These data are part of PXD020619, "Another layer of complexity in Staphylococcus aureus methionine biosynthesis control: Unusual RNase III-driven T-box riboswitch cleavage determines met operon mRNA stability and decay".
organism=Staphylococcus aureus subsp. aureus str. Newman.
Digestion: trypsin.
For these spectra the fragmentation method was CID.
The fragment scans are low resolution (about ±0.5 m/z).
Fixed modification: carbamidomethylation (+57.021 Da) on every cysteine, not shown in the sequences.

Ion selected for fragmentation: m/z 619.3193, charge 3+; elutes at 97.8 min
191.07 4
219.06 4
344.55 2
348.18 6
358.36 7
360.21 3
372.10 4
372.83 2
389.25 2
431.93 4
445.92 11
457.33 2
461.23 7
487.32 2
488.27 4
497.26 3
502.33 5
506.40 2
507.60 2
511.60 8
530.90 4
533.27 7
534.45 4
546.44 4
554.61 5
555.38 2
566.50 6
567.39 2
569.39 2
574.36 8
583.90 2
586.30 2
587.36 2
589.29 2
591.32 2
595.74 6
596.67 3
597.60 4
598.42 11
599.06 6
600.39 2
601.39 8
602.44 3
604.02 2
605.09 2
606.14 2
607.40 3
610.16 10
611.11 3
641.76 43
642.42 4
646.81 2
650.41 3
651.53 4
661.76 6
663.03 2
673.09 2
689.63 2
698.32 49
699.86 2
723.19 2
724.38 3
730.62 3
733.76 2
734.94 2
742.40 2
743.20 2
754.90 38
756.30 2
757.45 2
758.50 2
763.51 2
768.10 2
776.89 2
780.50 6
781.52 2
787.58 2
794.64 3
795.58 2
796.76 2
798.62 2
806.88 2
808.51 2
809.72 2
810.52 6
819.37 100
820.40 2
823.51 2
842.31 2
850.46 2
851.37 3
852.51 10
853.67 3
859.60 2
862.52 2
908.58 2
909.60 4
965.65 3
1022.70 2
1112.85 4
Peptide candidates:
- AFELISSDDR[Label:13C(6)15N(4)]LTDEVK[Label:13C(6)15N(2)]: secure, 99%
Modifications: a heavy SILAC label on R10 and a heavy SILAC label on K16; Molecular formula: C67[13C]12H128N14[15N]6O30; Precursor error: +1.7 ppm; Protein: Farnesyl diphosphate synthase (ispA, A0A0H3K8P7); Protein positions: 119-134; Taxon: Staphylococcus aureus; Order taken from the database: A1-F2, S7-D8, D9-K16
Annotated peaks: y14++ 819.37, y12++ 698.32, y11++ 641.76, y13++ 754.90, y10++ 598.42, b5+ 574.36, b4+ 461.23, b3+ 348.18, b2+ 219.06, y8++ 497.26